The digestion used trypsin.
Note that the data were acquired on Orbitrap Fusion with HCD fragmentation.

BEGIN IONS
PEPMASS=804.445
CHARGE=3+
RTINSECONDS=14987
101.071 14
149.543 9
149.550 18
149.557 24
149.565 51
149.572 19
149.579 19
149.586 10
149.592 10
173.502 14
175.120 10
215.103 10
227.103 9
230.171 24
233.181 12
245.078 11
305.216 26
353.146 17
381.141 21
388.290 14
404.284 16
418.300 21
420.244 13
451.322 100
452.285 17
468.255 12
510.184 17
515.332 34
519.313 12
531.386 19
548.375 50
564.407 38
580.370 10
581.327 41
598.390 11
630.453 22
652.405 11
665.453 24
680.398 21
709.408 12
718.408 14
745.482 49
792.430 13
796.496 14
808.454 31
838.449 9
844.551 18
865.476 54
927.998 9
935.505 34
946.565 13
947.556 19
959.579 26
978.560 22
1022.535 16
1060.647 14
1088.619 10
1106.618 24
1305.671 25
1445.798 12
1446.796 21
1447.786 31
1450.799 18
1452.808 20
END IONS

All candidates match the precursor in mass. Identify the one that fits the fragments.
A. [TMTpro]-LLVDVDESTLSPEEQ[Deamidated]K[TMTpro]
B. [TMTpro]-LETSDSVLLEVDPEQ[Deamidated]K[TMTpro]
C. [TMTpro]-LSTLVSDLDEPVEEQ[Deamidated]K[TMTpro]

[TMTpro]-LLVDVDESTLSPEEQ[Deamidated]K[TMTpro], choice A. Matched b and y fragment ions: 14 for A, 4 for B and 5 for C.

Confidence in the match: 99%
Peak annotations: 451.322: y1; 745.482: b4; 935.505: y5; 959.579: b6; 305.216: whole tag; 630.453: b3; 418.300: b1; 531.386: b2; 844.551: b5; 1022.535: y6; 468.255: y5(2+); 709.408: y3; 580.370: y2; 1088.619: b7; 838.449: y4